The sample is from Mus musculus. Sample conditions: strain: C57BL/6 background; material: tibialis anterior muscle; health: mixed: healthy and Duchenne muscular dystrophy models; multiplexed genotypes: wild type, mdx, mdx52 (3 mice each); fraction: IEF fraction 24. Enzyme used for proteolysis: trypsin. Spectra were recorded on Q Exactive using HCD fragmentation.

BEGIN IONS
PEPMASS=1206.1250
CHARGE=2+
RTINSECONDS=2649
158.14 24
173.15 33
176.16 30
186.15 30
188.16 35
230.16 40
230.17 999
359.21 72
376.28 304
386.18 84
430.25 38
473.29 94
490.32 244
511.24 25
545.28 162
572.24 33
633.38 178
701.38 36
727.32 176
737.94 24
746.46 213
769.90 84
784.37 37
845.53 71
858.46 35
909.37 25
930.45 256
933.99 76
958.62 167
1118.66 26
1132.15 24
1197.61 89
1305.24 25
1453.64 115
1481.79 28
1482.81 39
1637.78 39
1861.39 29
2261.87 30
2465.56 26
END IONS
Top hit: (tmt)-EADRNDSGTYDLVLE(me)NK(tmt)
P(correct): 90%
Molecular formula: C97[13C]8H169N25[15N]2O37 | Theoretical neutral mass: 2410.2382 Da | Mass error: -1.1 ppm | Intensity explained: 83% | Species: Mus musculus | Precursor neutral mass: 2410.235 Da | Residues the ladder does not order: N5-D6, S7-D11
Annotation: 230.17 is cleaved tag, 376.28 is y1+, 930.45 is b6+, 490.32 is y2+, 746.46 is y4+, 633.38 is y3+, 727.32 is b11++, 958.62 is y6+, 545.28 is b3+, 1453.64 is b11+, 473.29 is y2-NH3+, 1197.61 is precursor-NH3++, 386.18 is internal-DRN, 933.99 is y14++, 359.21 is b1+, 845.53 is y5+, 430.25 is b2+, 701.38 is b4+, 1481.79 is y11+